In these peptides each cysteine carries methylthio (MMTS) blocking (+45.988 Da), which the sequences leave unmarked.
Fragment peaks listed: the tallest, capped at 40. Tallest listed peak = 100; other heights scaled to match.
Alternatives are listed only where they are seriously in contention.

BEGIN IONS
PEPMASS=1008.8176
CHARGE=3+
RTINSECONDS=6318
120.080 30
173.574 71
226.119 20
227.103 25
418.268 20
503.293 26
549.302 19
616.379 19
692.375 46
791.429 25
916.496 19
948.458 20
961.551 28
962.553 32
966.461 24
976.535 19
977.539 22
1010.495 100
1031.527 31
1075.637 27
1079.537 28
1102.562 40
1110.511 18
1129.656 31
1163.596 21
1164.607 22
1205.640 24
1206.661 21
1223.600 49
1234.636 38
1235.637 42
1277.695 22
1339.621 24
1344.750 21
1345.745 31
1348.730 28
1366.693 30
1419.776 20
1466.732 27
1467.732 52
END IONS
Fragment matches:
120.080,F immonium
503.293,y5
616.379,y6
916.496,y8
1031.527,y9
1102.562,y10
1110.511,b10
1223.600,b11
Peptide candidates:
1) LPFPPEQGDELPELDNMADNWLGSIAR | 0.90
Modified residues: none; Chemical formula: C134H202N34O44S; Error: -0.8 ppm; Intensity explained: 19%; Bonds covered: 7 of 26; Organism: Mus musculus; Precursor neutral mass: 3023.431 Da

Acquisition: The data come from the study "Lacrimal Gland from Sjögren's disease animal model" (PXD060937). The biological material was derived from Mus musculus. The peptides result from digestion with trypsin. Spectra were acquired by HCD fragmentation; the instrument was Orbitrap Fusion ETD.